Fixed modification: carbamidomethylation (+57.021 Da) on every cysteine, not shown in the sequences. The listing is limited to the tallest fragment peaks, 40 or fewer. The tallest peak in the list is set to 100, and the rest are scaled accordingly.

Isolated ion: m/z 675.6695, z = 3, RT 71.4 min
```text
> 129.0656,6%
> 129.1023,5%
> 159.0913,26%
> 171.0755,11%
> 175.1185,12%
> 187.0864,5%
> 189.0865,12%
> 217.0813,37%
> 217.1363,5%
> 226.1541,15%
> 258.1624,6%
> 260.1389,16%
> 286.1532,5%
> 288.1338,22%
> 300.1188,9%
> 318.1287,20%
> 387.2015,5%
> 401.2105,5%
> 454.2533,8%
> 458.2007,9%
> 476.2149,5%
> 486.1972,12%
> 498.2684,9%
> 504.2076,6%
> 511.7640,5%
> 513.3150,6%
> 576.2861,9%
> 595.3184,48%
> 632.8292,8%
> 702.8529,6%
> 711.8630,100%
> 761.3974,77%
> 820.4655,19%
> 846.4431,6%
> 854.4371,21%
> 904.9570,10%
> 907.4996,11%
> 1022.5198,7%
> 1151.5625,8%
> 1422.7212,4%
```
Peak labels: 175.1185 (y1), 401.2105 (y3), 498.2684 (y4), 595.3184 (y5), 820.4655 (y7), 907.4996 (y8), 454.2533 (y8^2), 1022.5198 (y9), 511.7640 (y9^2), 1151.5625 (y10), 576.2861 (y10^2), 632.8292 (y11^2), 1422.7212 (y13), 711.8630 (y13^2), 761.3974 (y14^2), 854.4371 (y15^2), 904.9570 (y16^2), 217.0813 (b2), 318.1287 (b3), 504.2076 (b4), 286.1532 (y2-18), 702.8529 (y13-18^2), 300.1188 (b3-18), 486.1972 (b4-18), 189.0865 (a2), 476.2149 (a4), 226.1541 (int. PK), 260.1389 (int. TW-28), 288.1338 (int. TW), 387.2015 (int. TWV), 159.0913 (imm(W))
Proposed sequence: TDTWVASIEDSPKPPPER (confident, 99%)
Formula: C89H137N23O31
Theoretical neutral mass: 2023.9851 Da
Mass error: +0.8 ppm
Intensity explained: 91%
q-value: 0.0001
From protein: 6-phosphogluconolactonase (AXG93_1881s1220, A0A176W5F0)
Protein's organism: Marchantia polymorpha
Neutral mass: 2023.987 Da

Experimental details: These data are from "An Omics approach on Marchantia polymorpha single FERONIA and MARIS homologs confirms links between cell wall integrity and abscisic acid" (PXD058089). The analysed material came from Marchantia polymorpha. Sample conditions: run type: fraction series; material: thallus with rhizoids; pooled conditions: Tak-1, Tak-2, Mpfer-1, Mpmri-1; extract: strong cation exchange fractionation; fraction: SCX fraction 7. Proteins were subjected to digestion with trypsin. Instrument: Q Exactive Plus; fragmentation: HCD.